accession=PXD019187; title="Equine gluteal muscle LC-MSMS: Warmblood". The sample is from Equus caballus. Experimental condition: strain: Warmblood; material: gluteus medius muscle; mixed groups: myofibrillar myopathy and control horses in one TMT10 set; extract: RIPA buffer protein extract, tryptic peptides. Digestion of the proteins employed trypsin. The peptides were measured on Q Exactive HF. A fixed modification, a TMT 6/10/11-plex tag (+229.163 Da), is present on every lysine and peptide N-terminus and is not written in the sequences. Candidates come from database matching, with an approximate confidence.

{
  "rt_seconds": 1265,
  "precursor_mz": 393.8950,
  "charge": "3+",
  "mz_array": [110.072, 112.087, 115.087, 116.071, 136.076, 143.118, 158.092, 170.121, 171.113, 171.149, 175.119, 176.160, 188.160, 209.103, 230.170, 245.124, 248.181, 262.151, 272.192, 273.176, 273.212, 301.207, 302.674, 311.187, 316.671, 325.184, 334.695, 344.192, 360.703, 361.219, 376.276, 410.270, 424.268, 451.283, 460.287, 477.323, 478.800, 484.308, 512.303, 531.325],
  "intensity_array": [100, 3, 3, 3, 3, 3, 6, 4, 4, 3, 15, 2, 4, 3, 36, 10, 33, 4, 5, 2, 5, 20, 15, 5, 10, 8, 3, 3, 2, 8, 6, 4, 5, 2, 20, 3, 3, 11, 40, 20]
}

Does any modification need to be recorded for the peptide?
Modifications to report: none.

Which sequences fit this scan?
APNHAVVSR [0.99]

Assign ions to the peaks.
110.072 = imm(H), 112.087 = imm(R-NH3), 143.118 = int AV-CO, 158.092 = y1-NH3, 171.113 = int AV, 175.119 = y1, 209.103 = int HA, 230.170 = intact tag, 245.124 = y2-NH3, 262.151 = y2, 273.212 = a1, 301.207 = b1, 316.671 = b4-NH3++, 325.184 = b4++, 334.695 = y6++, 344.192 = y3-NH3, 360.703 = b5++, 361.219 = y3, 460.287 = y4, 484.308 = a3, 512.303 = b3, 531.325 = y5

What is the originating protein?
Serotransferrin (TF, P27425), residues 609 to 617; it is shared, with other genes numbering 5.